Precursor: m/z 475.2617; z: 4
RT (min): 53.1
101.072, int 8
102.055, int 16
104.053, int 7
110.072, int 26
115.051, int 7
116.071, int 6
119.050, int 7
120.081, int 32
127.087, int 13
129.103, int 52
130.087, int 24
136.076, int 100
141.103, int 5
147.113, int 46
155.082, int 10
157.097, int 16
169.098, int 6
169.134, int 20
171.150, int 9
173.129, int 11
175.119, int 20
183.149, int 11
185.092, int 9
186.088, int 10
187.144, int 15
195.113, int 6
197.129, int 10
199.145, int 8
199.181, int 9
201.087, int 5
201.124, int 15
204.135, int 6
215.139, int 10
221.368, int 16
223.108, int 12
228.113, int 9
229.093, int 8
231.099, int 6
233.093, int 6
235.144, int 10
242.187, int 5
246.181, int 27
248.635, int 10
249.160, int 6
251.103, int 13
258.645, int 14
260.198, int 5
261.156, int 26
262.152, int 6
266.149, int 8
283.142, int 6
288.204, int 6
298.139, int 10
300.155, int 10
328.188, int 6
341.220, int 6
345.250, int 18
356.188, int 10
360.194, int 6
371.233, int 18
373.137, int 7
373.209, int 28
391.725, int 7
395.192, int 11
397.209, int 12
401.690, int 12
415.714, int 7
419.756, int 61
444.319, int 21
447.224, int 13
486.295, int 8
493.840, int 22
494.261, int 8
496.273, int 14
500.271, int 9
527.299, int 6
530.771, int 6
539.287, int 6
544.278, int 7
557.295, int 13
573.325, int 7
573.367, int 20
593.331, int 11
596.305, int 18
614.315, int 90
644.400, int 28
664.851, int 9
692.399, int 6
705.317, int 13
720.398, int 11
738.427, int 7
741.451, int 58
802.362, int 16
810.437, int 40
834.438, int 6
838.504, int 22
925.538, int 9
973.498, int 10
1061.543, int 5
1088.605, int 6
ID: KLEEGGPVYSPPAEVVVK (confidence 99%)
Monoisotopic mass: 1897.0197 Da; Protein: Mitochondrial proton/calcium exchanger protein (LETM1, O95202); Observed mass: 1897.018 Da; Residues the ladder does not order: K1-L2
Explained peaks:
y1 147.113
y2 246.181
y3 345.250
y3²⁺ 173.129
y4 444.319
y5 573.367
y6 644.400
y7 741.451
y8 838.504
y8²⁺ 419.756
y9 925.538
y10 1088.605
b2 242.187
b3 371.233
b4 500.271
b5 557.295
b6 614.315
b7²⁺ 356.188
b8 810.437
b9 973.498
b10²⁺ 530.771
y1-H2O 129.103
y1-NH3 130.087
b5-H2O 539.287
b6-H2O 596.305
b8-NH3²⁺ 397.209
int GG 115.051
int GP-CO 127.087
int PA-CO 141.103
int GP 155.082
int SP-CO 157.097
int PA 169.098
int PV-CO 169.134
int VV-CO 171.150
int SP 185.092
int PP 195.113
int PV 197.129
int VV 199.145
int AE 201.087
int YS-CO 223.108
int YS-H2O 233.093
int YS 251.103
int PPA 266.149
int PAE 298.139
int AEV 300.155
int EVV 328.188
int PVY 360.194
int EEGG 373.137
int PPAE 395.192
int PVYS 447.224
int PPAEV 494.261
int PAEVV 496.273
int PVYSP 544.278
int PPAEVV 593.331
immonium E 102.055
immonium Y 136.076

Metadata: The specimen is from Homo sapiens. The sample: material: bladder tissue; method: LC-MS/MS, Q Exactive HF. Digestion: trypsin. Fragment ions were generated by HCD.